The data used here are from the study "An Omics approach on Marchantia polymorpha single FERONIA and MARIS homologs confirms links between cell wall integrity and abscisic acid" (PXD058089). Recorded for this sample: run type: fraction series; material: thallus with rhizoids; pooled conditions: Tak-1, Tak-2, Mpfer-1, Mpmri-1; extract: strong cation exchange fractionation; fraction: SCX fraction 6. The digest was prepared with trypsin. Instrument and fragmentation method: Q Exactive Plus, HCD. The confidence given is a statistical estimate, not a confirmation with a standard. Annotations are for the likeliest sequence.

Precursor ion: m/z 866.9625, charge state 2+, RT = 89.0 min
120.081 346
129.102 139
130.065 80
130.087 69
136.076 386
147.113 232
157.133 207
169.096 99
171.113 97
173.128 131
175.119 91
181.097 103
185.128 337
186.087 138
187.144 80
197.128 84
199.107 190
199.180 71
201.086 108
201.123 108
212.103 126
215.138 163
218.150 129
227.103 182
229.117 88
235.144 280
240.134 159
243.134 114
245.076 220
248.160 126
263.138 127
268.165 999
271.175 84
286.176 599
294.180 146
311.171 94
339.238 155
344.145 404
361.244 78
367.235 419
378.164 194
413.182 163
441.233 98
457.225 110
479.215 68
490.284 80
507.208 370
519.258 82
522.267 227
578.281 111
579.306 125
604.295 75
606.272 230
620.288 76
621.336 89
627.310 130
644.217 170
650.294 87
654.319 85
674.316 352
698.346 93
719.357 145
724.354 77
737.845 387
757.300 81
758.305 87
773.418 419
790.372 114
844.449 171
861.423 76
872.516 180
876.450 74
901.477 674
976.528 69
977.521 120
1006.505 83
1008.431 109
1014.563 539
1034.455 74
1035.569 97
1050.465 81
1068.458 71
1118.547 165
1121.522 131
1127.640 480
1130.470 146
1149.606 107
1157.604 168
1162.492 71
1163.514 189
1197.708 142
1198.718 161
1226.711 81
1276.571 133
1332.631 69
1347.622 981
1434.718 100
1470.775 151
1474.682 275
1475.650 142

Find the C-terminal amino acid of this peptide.
K, lysine.

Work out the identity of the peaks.
147.11 = y1 +K, 248.16 = y2 +T, 361.24 = y3 +I, 490.28 = y4 +E, 773.42 = y6 +PW, 844.45 = y7 +A, 901.48 = y8 +G, 1014.56 = y9 +I, 1127.64 = y10 +I, 1226.71 = y11 +V, 1470.78 = y13 +DE, 263.14 = b2 +YV, 378.16 = b3 +D, 507.21 = b4 +E, 606.27 = b5 +V, 719.36 = b6 +I, 129.10 = y1-H2O, 130.09 = y1-NH3, 235.14 = a2, 479.22 = a4, 578.28 = a5, 344.15 = int(VDE), 413.18 = int(PWE), 457.23 = int(DEVI), 627.31 = int(PWEIT), 136.08 = imm Y

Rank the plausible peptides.
YVDEVIIGAPWEITK
Confidence in the match: firm, 99%
Other contenders: none
Likely co-fragmented peptide: AGGLGDLNYPLVSDLTK (2+), giving 186.09 = b3, 698.35 = b8, 1035.57 = y9, 1149.61 = y10